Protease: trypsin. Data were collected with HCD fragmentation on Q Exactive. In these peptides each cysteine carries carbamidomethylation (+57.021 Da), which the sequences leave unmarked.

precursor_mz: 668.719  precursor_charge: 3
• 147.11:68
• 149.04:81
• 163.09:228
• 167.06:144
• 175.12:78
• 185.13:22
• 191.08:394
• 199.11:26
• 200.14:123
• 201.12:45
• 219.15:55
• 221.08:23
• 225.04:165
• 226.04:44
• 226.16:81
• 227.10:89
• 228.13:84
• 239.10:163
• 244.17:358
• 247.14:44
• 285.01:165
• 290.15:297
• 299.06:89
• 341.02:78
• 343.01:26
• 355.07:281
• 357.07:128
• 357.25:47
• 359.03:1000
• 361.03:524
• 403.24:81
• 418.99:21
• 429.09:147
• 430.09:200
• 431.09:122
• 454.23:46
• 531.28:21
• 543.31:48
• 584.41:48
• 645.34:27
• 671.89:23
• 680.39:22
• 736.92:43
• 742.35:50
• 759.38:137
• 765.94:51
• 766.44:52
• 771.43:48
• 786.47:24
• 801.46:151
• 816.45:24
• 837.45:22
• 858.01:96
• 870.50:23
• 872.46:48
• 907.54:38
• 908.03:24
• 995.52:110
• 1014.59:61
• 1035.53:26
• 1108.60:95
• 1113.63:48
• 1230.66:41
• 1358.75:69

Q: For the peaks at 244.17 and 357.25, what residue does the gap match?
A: Delta = 113.08; match: leucine or isoleucine (L/I) (residue mass 113.08).

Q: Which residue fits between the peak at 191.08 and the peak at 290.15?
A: Subtraction gives 99.07, which matches the residue mass of valine (V) (99.07).

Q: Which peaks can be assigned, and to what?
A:
y(1) +K: 147.11
y(2) +P: 244.17
y(3) +I: 357.25
y(5) +VK: 584.41
y(7) +SD: 786.47
y(9) +DI: 1014.59
y(14)^2+: 765.94
y(15)^2+ +A: 801.46
y(16)^2+ +I: 858.01
y(17)^2+ +V: 907.54
b(1) +(+43.01)-F: 191.08
b(2) +V: 290.15
b(3) +I: 403.24
y(2)-18: 226.16
a(1): 163.09
y(14)^2+ 13C: 766.44

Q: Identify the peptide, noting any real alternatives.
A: (+43.01)-FVIATSTKVDISDVKIPK
Match confidence: strong
Competing matches: none found